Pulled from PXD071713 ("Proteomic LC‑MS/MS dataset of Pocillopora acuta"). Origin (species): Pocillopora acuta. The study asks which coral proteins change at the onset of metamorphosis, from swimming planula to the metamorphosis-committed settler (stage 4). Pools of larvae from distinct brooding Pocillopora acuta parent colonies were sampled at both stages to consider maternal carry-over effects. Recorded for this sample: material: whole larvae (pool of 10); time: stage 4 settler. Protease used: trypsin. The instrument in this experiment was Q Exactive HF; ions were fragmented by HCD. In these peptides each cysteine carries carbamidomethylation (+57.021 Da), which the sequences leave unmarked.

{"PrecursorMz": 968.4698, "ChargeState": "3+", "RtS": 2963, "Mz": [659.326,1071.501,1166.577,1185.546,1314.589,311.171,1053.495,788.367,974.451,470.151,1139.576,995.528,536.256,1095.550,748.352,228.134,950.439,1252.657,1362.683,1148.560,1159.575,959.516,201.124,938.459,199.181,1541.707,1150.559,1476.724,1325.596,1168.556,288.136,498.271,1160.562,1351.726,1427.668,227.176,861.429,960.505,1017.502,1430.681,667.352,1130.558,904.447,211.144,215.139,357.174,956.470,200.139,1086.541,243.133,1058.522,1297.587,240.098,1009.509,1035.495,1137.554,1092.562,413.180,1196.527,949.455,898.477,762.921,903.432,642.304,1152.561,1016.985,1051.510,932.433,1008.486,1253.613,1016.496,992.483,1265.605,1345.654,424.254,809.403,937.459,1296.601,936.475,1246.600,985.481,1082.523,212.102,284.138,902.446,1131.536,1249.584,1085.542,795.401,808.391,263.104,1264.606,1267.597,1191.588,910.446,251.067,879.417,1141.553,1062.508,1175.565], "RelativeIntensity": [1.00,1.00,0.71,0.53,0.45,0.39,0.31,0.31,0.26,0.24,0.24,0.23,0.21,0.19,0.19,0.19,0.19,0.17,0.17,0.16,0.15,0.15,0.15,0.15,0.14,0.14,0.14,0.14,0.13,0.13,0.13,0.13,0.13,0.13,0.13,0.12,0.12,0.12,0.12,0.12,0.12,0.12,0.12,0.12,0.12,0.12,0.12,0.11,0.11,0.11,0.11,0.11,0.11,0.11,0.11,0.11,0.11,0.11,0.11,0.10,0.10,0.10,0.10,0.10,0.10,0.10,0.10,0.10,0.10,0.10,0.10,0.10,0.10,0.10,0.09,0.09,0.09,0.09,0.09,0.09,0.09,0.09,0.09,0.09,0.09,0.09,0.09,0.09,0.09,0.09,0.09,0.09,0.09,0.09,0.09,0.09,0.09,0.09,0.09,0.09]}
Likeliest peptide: GTFLKDFEDLPVNIENPWEPNSWR
ID confidence: high
Other contenders: none in contention
PTMs: none
Monoisotopic mass: 2902.3926 Da
Matched intensity: 52%
Bonds covered: 12 of 23
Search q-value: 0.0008
Precursor neutral mass: 2902.388 Da
Order not shown by the fragments: G1-F7, P11-V12, P20-R24
Annotation:
200.139,internal NI-CO
211.144,internal LP
212.102,internal NP
215.139,internal IE-CO
228.134,internal NI
243.133,internal IE
263.104,internal DF
284.138,internal PW
288.136,b_3-H2O
311.171,internal PVN
357.174,internal NIE
413.180,internal PWE
424.254,internal LPVN
536.256,y_8²⁺
642.304,y_5-NH3
659.326,y_5
788.367,y_6
795.401,b_14²⁺
809.403,b_7
938.459,b_8
956.470,b_17-H2O²⁺
974.451,y_7
1035.495,b_9-H2O
1053.495,b_9
1058.522,b_18²⁺
1071.501,y_8
1148.560,b_10-H2O
1166.577,b_10
1185.546,y_9
1246.600,b_11-NH3
1314.589,y_10
1345.654,b_12-NH3
1362.683,b_12
1427.668,y_11
1476.724,b_13
1541.707,y_12